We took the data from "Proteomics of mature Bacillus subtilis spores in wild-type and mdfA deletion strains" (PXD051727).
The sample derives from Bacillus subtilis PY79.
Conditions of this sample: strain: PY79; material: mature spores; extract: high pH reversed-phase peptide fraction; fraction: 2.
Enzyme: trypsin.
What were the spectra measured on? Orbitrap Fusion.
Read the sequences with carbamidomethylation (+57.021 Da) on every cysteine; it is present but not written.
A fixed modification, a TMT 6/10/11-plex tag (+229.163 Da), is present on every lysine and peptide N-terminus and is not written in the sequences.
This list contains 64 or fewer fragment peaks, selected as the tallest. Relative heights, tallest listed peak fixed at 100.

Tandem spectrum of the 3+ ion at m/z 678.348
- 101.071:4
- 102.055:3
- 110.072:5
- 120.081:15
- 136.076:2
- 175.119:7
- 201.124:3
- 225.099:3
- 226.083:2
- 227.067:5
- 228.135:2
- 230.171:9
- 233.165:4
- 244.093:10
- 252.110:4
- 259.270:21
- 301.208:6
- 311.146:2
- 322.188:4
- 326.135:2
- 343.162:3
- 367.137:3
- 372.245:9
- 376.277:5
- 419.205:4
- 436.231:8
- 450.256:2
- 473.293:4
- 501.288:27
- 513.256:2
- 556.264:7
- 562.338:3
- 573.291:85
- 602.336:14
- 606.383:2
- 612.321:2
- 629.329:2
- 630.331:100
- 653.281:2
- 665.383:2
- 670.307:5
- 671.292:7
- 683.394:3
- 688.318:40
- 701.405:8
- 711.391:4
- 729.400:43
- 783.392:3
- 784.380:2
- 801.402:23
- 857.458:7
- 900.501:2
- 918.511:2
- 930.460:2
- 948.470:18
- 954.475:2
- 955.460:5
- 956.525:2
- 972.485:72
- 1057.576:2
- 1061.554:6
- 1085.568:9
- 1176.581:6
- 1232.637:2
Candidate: AAEEVQDLFIN[Deamidated]HNFR
Assignment confidence: 0.99
Monoisotopic mass: 2032.0217 Da | Matched intensity: 87% | Source protein: Glycerol-3-phosphate dehydrogenase [NAD(P)+] (gpsA, P46919) | Protein positions: 161-175 | Protein's organism: Bacillus subtilis | Measured neutral mass: 2032.022 Da | Residues the ladder does not order: none
Peak identities: [(630.331, "b4"), (573.291, "y4"), (972.485, "b7"), (729.400, "b5"), (688.318, "y5"), (501.288, "b3"), (801.402, "y6"), (948.470, "y7"), (120.081, "F immonium"), (602.336, "a4"), (244.093, "int. QD"), (1085.568, "b8"), (230.171, "cleaved tag"), (372.245, "b2"), (701.405, "a5"), (436.231, "y3"), (671.292, "y5-NH3"), (857.458, "b6"), (175.119, "y1"), (556.264, "y4-NH3"), (1061.554, "y8"), (1176.581, "y9"), (301.208, "b1"), (955.460, "b7-NH3"), (110.072, "H immonium"), (101.071, "Q immonium"), (322.188, "y2"), (252.110, "int. HN"), (473.293, "a3"), (711.391, "b5-H2O"), (419.205, "y3-NH3"), (343.162, "int. VQD"), (367.137, "int. N[Deamidated]HN"), (102.055, "E immonium"), (612.321, "b4-H2O"), (784.380, "y6-NH3"), (228.135, "int. VQ"), (1232.637, "b9"), (954.475, "b7-H2O"), (1057.576, "a8")]